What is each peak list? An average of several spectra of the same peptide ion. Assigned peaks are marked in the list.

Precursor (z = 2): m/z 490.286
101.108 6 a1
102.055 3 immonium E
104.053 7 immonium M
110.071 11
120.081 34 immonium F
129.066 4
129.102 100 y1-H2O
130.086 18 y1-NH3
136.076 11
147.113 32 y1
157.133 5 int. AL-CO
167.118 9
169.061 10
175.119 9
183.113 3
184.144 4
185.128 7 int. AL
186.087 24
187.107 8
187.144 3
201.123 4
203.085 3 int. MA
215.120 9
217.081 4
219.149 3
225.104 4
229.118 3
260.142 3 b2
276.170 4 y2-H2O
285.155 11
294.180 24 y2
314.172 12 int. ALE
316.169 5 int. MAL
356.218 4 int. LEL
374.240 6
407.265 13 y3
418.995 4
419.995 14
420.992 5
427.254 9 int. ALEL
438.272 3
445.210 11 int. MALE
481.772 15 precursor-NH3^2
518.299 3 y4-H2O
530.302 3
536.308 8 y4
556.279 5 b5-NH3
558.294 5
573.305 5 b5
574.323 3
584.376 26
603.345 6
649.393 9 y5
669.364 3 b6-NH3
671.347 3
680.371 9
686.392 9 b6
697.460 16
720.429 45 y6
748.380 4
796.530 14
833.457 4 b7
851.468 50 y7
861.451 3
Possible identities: {"KMALELFK": "99%"}
Chemical formula: C46H78N10O11S
Calculated mass: 978.5572 Da
Matched intensity: 64%
Protein match: DNA-directed RNA polymerase subunit beta' (rpoC, P0A8T7)
Protein positions: 371-378

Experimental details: Taxon: Escherichia coli. MS2 fragmentation method: HCD.